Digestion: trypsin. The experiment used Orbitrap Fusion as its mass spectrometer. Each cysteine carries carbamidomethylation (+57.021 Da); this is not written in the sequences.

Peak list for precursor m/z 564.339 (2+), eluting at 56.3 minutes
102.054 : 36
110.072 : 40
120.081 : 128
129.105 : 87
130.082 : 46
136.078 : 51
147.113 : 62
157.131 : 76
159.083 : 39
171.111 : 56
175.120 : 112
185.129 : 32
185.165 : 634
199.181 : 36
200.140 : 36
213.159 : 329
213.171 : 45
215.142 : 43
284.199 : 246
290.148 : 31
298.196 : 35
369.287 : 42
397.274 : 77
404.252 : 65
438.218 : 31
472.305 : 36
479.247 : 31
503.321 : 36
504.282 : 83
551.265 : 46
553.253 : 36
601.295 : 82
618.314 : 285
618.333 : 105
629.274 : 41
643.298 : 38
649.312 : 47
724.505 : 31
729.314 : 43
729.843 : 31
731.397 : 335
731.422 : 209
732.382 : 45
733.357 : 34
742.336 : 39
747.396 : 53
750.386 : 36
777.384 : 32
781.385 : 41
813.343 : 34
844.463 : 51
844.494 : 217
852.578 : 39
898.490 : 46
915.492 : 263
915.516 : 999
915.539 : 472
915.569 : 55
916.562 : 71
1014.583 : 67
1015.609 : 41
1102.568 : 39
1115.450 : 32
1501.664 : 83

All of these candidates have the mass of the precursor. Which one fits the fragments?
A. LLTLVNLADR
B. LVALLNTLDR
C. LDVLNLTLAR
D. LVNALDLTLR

The answer is B.

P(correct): 99%
Peak labels:
internal AL-CO	157.131
internal VA	171.111
y1	175.120
internal AL	185.129
a2	185.165
b2	213.159
b3	284.199
y2	290.148
a4	369.287
b4	397.274
y4	504.282
y5-NH3	601.295
y5	618.314
y6	731.397
y7	844.494
y8-NH3	898.490
y8	915.516
y9	1014.583